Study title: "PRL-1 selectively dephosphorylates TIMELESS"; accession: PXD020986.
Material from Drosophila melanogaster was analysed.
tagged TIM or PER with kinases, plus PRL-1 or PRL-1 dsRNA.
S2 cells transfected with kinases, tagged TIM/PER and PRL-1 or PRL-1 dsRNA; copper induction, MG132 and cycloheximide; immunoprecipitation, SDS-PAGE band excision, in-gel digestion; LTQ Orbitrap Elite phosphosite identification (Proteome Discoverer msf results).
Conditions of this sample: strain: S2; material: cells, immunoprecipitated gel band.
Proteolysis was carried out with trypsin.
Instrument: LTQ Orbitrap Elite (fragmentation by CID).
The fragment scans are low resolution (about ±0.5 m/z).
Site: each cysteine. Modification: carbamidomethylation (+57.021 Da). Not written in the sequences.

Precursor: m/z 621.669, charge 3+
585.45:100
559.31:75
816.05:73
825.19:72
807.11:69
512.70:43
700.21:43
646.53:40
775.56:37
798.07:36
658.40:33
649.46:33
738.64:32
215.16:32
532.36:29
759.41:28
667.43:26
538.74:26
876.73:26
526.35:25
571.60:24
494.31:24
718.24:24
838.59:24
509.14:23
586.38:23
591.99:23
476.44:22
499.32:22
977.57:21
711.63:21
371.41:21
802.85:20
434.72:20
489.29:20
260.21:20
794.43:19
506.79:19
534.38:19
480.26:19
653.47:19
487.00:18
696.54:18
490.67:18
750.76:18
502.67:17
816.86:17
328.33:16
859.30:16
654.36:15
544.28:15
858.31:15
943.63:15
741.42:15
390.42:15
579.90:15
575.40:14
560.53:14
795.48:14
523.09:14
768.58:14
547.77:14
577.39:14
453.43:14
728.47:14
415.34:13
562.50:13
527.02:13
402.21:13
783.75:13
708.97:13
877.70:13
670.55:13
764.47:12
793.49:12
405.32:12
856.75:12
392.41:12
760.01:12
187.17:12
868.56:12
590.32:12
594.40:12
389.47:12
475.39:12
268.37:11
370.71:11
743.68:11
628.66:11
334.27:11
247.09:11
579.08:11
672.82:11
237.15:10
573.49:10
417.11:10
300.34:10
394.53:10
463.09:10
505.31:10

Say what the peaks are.
215.16 (b2) | 260.21 (y2) | 300.34 (a3) | 328.33 (b3) | 389.47 (y3) | 559.31 (y5) | 646.53 (y6) | 667.43 (y13(2+)) | 718.24 (y14(2+)) | 728.47 (b7) | 768.58 (y15(2+)) | 775.56 (y7) | 825.19 (y16(2+)) | 859.30 (b17(2+)) | 876.73 (y8) | 877.70 (y8 13C) | 977.57 (y9)

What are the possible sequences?
TLLTTPTSATTESGIEIK (almost certain)

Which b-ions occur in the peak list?
b2, b3, b7 and b17.

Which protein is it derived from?
Protein timeless (tim, P49021), residues 964 to 981.